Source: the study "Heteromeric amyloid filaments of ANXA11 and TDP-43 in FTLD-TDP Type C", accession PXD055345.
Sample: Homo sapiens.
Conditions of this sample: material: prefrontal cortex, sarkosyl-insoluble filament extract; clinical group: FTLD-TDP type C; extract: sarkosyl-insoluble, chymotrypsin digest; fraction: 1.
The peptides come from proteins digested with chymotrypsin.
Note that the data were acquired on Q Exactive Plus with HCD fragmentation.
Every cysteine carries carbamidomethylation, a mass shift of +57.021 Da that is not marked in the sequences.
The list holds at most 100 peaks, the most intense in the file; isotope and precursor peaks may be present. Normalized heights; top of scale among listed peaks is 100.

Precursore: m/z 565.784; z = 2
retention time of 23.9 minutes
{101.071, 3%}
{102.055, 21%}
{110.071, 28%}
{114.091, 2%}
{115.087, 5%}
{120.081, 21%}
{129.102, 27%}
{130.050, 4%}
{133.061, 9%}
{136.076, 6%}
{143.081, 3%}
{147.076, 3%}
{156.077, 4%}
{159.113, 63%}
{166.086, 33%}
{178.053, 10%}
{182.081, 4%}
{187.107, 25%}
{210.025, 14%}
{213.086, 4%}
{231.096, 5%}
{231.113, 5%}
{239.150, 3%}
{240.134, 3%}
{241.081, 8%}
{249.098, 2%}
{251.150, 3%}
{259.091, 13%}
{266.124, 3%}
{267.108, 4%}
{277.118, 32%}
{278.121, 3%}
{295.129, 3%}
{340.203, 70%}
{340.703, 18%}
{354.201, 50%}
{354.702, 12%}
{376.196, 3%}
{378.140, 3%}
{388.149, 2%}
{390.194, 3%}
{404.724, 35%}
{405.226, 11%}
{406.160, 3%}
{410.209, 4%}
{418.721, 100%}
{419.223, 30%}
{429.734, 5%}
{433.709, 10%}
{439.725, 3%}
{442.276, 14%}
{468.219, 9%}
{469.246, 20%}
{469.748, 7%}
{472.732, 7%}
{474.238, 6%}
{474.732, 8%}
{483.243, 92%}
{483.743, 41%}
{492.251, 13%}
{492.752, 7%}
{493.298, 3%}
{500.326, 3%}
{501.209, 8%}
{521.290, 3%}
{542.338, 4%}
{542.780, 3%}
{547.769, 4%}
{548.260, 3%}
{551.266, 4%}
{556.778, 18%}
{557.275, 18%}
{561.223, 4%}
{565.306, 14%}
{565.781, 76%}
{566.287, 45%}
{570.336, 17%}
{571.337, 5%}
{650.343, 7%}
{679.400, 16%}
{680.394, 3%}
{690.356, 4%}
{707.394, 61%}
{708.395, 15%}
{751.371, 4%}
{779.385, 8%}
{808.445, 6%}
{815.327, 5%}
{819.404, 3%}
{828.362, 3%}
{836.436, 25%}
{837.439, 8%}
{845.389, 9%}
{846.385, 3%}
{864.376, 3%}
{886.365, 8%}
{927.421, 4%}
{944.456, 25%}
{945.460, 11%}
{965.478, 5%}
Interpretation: SVVRQHEEF
P(correct): 99%
Elemental formula: C49H75N15O16
Monoisotopic mass: 1129.5516 Da
Intensity explained: 71%
Cleavages seen: 7 of 8
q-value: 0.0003
Precursor neutral mass: 1129.553 Da
Residues whose order the peaks leave open: S1-V2
Ion assignments: imm. Q = 101.071, imm. E = 102.055, imm. H = 110.071, imm. F = 120.081, a2 = 159.113, y1 = 166.086, b2 = 187.107, internal EE-CO = 231.096, internal EE-H2O = 241.081, internal HE-H2O = 249.098, internal EE = 259.091, internal QH = 266.124, internal HE = 267.108, y2-H2O = 277.118, y2-H2O iso1 = 278.121, y2 = 295.129, b6 2+ = 354.201, b6 2+ iso1 = 354.702, y3-H2O = 406.160, b7-NH3 2+ = 410.209, b7 2+ = 418.721, b7 2+ iso1 = 419.223, b4 = 442.276, y7 2+ = 472.732, b8-H2O 2+ = 474.238, b8-NH3 2+ = 474.732, b8 2+ = 483.243, b8 2+ iso1 = 483.743, internal VRQH = 521.290, a5 = 542.338, internal RQHE = 551.266, precursor-H2O 2+ = 556.778, precursor-NH3 2+ = 557.275, precursor 2+ = 565.781, precursor 2+ iso1 = 566.287, b5 = 570.336, b5 iso1 = 571.337, a6 = 679.400, b6 = 707.394, b6 iso1 = 708.395, a7 = 808.445, b7-NH3 = 819.404, y6-NH3 = 828.362, b7 = 836.436, b7 iso1 = 837.439, y6 = 845.389, y6 iso1 = 846.385, y7 = 944.456, y7 iso1 = 945.460, b8 = 965.478